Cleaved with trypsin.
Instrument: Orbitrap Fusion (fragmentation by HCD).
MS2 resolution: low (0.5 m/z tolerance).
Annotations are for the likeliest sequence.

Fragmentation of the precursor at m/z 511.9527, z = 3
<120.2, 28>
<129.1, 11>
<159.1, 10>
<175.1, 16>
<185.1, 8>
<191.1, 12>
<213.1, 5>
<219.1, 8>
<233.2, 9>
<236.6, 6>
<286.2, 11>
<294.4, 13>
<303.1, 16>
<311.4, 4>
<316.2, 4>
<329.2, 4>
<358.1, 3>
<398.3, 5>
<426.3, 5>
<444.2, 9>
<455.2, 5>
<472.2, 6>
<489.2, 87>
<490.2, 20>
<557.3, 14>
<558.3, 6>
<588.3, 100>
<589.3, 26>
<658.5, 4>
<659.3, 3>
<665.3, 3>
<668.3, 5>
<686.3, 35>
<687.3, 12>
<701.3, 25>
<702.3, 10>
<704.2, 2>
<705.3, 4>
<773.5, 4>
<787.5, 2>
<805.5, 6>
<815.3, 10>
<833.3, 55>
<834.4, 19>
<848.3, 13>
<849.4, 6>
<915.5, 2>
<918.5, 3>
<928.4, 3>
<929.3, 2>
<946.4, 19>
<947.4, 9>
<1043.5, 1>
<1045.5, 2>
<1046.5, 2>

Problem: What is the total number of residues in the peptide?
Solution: Its length is 12 residues.

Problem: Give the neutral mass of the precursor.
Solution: Take the m/z, subtract 1.00728, multiply what remains by 3, and you get 1532.836 Da.

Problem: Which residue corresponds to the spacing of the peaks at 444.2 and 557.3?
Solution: They sit 113.1 apart, and that matches leucine or isoleucine (L/I) (residue mass 113.1).

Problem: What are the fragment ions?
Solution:
* 175.1 = y1
* 303.1 = y2
* 489.2 = y3
* 588.3 = y4
* 701.3 = y5
* 848.3 = y6
* 329.2 = b3
* 444.2 = b4
* 557.3 = b5
* 686.3 = b6
* 833.3 = b7
* 946.4 = b8
* 1045.5 = b9
* 472.2 = y3-17
* 426.3 = b4-18
* 668.3 = b6-18
* 815.3 = b7-18
* 928.4 = b8-18
* 120.2 = imm(F)
* 159.1 = imm(W)
* 490.2 = y3+i
* 558.3 = b5+i
* 589.3 = y4+i
* 687.3 = b6+i
* 702.3 = y5+i
* 834.4 = b7+i
* 849.4 = y6+i
* 929.3 = b8-18+i
* 947.4 = b8+i
* 1046.5 = b9+i

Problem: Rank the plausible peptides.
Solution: KSIDLEFIVWQR (prob. 0.99)